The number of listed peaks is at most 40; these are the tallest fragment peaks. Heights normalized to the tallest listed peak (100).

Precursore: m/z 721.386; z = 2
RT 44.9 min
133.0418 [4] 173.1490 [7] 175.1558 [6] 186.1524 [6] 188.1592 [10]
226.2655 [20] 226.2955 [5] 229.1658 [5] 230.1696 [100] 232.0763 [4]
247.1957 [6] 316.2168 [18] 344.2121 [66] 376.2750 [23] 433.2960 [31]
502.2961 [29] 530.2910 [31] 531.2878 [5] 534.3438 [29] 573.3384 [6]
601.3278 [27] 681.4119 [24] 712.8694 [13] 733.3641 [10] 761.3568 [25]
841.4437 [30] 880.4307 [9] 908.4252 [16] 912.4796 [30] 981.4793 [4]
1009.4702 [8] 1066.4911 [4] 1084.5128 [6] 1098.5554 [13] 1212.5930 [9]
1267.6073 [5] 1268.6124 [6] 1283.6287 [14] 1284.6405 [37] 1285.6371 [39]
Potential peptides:
- [TMT6plex]-NWAC[Carbamidomethyl]FTGK[TMT6plex]: firm
Mods: a TMT 6/10/11-plex tag on the N-terminus, carbamidomethylation on C4 and a TMT 6/10/11-plex tag on K8; Elemental formula: C60[13C]8H102N14[15N]2O16S; Monoisotopic mass: 1440.7590 Da; Intensity explained: 75%; Cleavages seen: 7 of 7; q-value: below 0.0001; Taxon: Homo sapiens; Neutral mass: 1440.757 Da
Annotated peaks: 376.2750 = y1 | 433.2960 = y2 | 534.3438 = y3 | 681.4119 = y4 | 841.4437 = y5 | 912.4796 = y6 | 1098.5554 = y7 | 344.2121 = b1 | 530.2910 = b2 | 601.3278 = b3 | 761.3568 = b4 | 908.4252 = b5 | 1009.4702 = b6 | 1066.4911 = b7 | 316.2168 = a1 | 502.2961 = a2 | 573.3384 = a3 | 733.3641 = a4 | 880.4307 = a5 | 981.4793 = a6 | 712.8694 = prec-17(2+) | 232.0763 = int AC[Carbamidomethyl] | 133.0418 = imm C(cam) | 230.1696 = intact tag

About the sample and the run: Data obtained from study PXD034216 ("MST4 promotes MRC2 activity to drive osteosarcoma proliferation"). Species sampled: Homo sapiens. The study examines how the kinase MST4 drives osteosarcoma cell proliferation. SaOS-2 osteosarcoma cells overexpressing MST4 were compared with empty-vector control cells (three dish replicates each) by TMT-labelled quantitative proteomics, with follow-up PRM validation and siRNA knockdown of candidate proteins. Sample details: strain: SaOS-2; material: osteosarcoma cells; tmt mix: MST4 overexpression and empty vector control, three replicates each. The proteins had been digested by trypsin. Precursors were fragmented using HCD; instrument: Orbitrap Fusion.